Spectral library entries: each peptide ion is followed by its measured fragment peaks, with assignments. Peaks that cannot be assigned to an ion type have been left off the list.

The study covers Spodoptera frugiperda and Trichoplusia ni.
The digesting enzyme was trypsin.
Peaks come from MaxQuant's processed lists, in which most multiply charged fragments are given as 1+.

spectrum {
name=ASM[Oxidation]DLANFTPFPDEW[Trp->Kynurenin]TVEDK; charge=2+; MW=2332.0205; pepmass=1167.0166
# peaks
120.081=126 (Imm-F)
129.102=164 (y1-18)
130.086=93 (y1-17)
147.113=171 (y1)
213.087=85 (internal-PD)
229.118=103 (internal-DL)
235.075=115 (internal-SM[Oxidation])
262.140=201 (y2)
263.070=286 (internal-M[Oxidation]D)
300.155=87 (internal-DLA)
342.129=190 (internal-PDE)
350.101=353 (internal-SM[Oxidation]D)
373.171=263 (y3-18)
376.154=142 (internal-M[Oxidation]DL)
391.184=133 (y3)
403.126=147 (b4-18)
421.138=408 (b4)
463.186=83 (internal-SM[Oxidation]DL)
490.254=148 (y4)
506.228=284 (a5)
516.212=257 (b5-18)
532.202=276 (internal-PDEW[Trp->Kynurenin])
534.223=221 (b5)
587.248=160 (b6-18)
591.300=203 (y5)
605.261=149 (b6)
633.251=133 (internal-PDEW[Trp->Kynurenin]T)
702.276=111 (b7-17)
764.344=97 (y6-17)
776.328=145 (internal-PFPDEW[Trp->Kynurenin])
781.370=204 (y6)
910.414=244 (y7)
1104.484=171 (y9-18)
1122.493=898 (y9)
1269.561=127 (y10)
1366.615=1000 (y11)
1467.660=334 (y12)
}
Confidence: very likely, 90%